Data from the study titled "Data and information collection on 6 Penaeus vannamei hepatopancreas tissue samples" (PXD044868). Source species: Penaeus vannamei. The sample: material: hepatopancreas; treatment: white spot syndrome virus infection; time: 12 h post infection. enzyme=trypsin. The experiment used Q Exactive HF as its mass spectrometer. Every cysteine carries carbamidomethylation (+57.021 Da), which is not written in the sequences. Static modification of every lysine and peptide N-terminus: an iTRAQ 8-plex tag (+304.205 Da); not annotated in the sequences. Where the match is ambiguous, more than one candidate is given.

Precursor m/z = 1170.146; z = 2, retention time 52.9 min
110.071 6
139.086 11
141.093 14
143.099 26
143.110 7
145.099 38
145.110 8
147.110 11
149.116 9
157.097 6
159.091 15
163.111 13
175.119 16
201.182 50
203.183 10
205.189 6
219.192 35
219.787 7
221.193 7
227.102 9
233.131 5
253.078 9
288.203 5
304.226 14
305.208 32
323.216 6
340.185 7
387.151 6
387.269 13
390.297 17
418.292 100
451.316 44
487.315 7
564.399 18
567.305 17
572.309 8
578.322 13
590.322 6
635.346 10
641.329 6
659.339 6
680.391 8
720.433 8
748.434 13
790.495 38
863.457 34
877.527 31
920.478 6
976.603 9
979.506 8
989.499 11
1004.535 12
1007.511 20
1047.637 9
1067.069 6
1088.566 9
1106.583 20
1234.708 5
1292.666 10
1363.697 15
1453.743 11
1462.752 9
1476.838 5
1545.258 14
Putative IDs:
1) ICGLDGSVWAVSPELK (confidence 99%)
Mods: only the fixed ones
Chemical formula: C91[13C]14H171N25[15N]2O30S
Explained intensity: 50%
Cleavages seen: 14 of 15
Precursor neutral mass: 2338.277 Da
Residues the ladder does not order: P13-E14
Fragment matches: [(159.091, "imm(W)"), (227.102, "int(PE)"), (340.185, "int(PEL)"), (390.297, "a1"), (418.292, "b1"), (451.316, "y1"), (564.399, "y2"), (578.322, "b2"), (635.346, "b3"), (720.433, "a4"), (748.434, "b4"), (790.495, "y4"), (863.457, "b5"), (877.527, "y5"), (920.478, "b6"), (976.603, "y6"), (989.499, "b7-H2O"), (1007.511, "b7"), (1047.637, "y7"), (1088.566, "b8-H2O"), (1106.583, "b8"), (1292.666, "b9"), (1363.697, "b10"), (1462.752, "b11"), (1476.838, "y11")]